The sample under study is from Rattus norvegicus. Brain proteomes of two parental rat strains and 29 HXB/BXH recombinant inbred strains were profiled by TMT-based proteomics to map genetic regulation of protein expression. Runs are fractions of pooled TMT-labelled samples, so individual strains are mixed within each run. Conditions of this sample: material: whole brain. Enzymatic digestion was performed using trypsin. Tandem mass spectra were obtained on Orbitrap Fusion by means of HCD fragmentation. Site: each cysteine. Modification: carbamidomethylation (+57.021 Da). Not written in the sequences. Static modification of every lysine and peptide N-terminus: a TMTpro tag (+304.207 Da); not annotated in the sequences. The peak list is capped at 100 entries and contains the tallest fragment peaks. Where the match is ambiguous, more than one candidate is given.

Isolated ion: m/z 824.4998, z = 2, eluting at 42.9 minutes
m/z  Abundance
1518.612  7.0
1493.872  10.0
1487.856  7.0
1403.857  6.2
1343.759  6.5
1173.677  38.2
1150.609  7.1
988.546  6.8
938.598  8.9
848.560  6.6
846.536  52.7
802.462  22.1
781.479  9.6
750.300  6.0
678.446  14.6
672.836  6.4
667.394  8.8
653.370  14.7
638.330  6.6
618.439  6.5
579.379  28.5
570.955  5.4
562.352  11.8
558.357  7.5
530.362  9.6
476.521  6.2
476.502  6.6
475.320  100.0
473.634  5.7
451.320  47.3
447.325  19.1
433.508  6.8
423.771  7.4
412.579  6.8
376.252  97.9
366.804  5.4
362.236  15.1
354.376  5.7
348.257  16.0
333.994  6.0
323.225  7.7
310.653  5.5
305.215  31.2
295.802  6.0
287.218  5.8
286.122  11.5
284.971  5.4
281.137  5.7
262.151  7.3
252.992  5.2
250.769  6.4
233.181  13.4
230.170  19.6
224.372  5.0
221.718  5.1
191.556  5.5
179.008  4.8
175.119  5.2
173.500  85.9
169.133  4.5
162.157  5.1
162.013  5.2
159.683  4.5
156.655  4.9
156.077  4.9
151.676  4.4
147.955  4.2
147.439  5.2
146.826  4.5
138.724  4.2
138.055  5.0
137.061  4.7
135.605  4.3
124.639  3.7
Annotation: y1 +K 451.32 | y2 +Q 579.38 | y3 +V 678.45 | y5 +PA 846.54 | y5++ 423.77 | y8 +PTE 1173.68 | b1 +A 376.25 | b2 +V 475.32 | b5 +PTE 802.46 | y2-NH3 562.35 | a1 348.26 | a2 447.33 | cleaved tag 305.22
First choice: AVPTEPAVQK (0.98)
Formula: C62[13C]14H128N14[15N]4O21 | Precursor mass error: -0.1 ppm | Explained intensity: 50% | Bonds covered: 6 of 9 | Protein: Adenosine 3'-phospho 5'-phosphosulfate transporter 1 (Slc35b2, F7FLA1) | Position in protein: 422-431 | Protein's organism: Rattus norvegicus